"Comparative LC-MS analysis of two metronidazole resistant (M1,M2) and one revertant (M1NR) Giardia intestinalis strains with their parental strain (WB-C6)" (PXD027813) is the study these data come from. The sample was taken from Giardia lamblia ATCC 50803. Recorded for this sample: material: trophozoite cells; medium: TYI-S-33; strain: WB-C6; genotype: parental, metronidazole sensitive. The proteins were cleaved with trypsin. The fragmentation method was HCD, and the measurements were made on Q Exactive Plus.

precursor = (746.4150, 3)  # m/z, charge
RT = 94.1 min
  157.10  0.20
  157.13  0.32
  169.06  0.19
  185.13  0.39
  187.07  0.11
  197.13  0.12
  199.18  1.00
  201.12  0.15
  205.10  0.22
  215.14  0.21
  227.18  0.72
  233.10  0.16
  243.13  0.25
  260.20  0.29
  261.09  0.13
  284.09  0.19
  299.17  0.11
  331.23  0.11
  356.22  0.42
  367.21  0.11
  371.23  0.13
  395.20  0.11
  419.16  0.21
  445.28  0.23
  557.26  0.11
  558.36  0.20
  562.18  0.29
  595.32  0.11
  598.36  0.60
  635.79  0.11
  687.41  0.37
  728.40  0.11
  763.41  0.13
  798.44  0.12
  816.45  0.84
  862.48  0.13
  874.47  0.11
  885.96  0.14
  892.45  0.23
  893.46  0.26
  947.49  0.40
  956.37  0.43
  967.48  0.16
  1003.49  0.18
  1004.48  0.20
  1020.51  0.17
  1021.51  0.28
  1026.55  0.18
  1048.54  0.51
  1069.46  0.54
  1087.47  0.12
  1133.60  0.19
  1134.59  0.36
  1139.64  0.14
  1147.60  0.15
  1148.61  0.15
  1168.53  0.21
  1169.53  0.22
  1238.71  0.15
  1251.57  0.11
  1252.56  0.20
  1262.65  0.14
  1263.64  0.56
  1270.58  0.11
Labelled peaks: 598.36 -> y5, 1026.55 -> y9, 1139.64 -> y10 +I, 1238.71 -> y11 +V, 862.48 -> y16^2, 185.13 -> b2 +LA, 157.13 -> a2
Match: LAETVDALSVVIADEIPPEKK
How sure: high
Modifications: none | Molecular formula: C100H169N23O34 | Calculated monoisotopic mass: 2236.2202 Da | Precursor mass error: +1.3 ppm | Intensity explained: 12% | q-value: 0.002 | Organism: Giardia intestinalis | Precursor neutral mass: 2236.223 Da